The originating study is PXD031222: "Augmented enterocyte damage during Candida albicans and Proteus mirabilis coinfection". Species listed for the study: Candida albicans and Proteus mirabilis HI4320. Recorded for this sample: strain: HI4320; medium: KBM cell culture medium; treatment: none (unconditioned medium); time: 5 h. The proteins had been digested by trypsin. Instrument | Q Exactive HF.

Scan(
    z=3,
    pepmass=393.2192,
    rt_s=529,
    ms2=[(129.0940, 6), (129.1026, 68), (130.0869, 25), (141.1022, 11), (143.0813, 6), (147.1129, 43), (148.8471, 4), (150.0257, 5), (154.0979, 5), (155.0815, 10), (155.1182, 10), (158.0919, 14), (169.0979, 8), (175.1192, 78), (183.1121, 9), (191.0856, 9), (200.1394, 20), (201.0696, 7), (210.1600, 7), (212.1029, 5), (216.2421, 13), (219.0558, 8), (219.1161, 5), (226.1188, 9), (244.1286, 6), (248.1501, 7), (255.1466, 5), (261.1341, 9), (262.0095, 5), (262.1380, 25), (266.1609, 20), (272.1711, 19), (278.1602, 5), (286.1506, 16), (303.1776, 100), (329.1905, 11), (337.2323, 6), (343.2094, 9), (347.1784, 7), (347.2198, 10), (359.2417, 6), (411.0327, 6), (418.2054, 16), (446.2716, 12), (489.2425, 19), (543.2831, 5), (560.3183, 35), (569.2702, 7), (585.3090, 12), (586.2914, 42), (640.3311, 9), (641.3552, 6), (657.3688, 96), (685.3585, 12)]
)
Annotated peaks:
y1 175.1192
y2 303.1776
y3 418.2054
y4 489.2425
y5 586.2914
y6 685.3585
y1-NH3 158.0919
y2-NH3 286.1506
y5-NH3 569.2702
a2 200.1394
ID: NLHKVPADQR
How sure: 0.99
Mods: none | Theoretical neutral mass: 1176.6364 Da | Matched intensity: 35% | Order taken from the database: N1-K4
Probable co-eluting peptide: KPNSALR/2 at m/z 393.23, with y3 359.2417, y4 446.2716, y5 560.3183, y6 657.3688